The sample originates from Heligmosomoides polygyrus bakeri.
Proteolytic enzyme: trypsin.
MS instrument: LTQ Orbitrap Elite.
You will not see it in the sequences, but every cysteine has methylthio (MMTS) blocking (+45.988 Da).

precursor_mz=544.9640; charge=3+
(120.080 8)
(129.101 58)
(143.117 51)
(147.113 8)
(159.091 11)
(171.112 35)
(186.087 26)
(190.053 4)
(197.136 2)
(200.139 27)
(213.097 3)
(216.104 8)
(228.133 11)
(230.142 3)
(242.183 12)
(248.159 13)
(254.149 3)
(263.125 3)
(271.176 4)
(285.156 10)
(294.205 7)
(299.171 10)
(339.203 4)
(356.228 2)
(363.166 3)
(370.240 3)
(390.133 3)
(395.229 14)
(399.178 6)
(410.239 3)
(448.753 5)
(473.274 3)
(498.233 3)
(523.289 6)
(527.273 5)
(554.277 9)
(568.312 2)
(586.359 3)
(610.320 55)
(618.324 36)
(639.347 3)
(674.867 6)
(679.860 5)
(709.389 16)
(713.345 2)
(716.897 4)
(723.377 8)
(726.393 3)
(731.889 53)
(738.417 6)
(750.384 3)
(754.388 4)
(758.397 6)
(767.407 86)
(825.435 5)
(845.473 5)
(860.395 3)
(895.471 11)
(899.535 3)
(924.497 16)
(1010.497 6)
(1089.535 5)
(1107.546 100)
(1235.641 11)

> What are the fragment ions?
120.08 (F immonium), 129.10 (y1-H2O), 143.12 (a2), 147.11 (y1), 159.09 (W immonium), 171.11 (b2), 186.09 (internal AN), 200.14 (internal NI-CO), 228.13 (internal NI), 248.16 (y2), 285.16 (b3), 299.17 (internal ANI), 356.23 (internal NIK), 363.17 (internal SQF), 395.23 (y3), 498.23 (internal PDWV), 523.29 (y4), 554.28 (y9^2+), 610.32 (y5), 618.32 (y10^2+), 674.87 (y11^2+), 709.39 (y6), 723.38 (y12-NH3^2+), 731.89 (y12^2+), 738.42 (b7), 758.40 (y13-H2O^2+), 767.41 (y13^2+), 895.47 (y7), 924.50 (b8), 1010.50 (y8), 1089.54 (y9-H2O), 1107.55 (y9), 1235.64 (y10)

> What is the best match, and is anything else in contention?
VANIKPDWVSQFTK [near certain]